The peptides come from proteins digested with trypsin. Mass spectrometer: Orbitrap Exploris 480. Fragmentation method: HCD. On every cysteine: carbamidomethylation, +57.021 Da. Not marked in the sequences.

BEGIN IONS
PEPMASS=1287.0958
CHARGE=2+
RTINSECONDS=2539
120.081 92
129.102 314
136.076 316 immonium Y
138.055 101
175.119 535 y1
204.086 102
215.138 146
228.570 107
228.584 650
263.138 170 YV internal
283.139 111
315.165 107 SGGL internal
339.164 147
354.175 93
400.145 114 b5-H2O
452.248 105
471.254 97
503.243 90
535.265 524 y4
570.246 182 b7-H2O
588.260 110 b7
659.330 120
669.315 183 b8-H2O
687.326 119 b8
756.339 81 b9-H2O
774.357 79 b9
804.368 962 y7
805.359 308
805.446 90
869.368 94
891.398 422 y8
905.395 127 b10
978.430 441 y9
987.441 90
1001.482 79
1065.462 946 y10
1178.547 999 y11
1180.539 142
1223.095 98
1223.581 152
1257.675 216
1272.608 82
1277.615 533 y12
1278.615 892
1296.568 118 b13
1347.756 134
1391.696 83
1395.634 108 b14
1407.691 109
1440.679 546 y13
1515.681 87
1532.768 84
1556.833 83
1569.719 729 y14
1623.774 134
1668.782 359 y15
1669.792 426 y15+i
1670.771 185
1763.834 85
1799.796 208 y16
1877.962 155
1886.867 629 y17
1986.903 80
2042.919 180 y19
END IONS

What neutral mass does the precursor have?
Evaluating 2 × (m/z − 1.00728) gives 2572.177 Da.

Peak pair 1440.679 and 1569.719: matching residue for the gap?
The separation is 129.040, consistent with glutamate (E) at residue mass 129.043.

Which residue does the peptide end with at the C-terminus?
R, arginine.

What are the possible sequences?
SESGGLGVSMVEYVLSSSPGDSCLR [confident, 99%]

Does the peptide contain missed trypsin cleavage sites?
None.

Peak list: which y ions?
y1, y4, y7, y8, y9, y10, y11, y12, y13, y14, y15, y16, y17 and y19.

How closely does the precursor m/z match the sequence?
Against the calculated m/z of 1287.0965, the error is -0.6 ppm.

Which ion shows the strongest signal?
The m/z 1178.547 peak is y11, meaning the last 11 residues (LSSSPGDSCLR), charge 1+.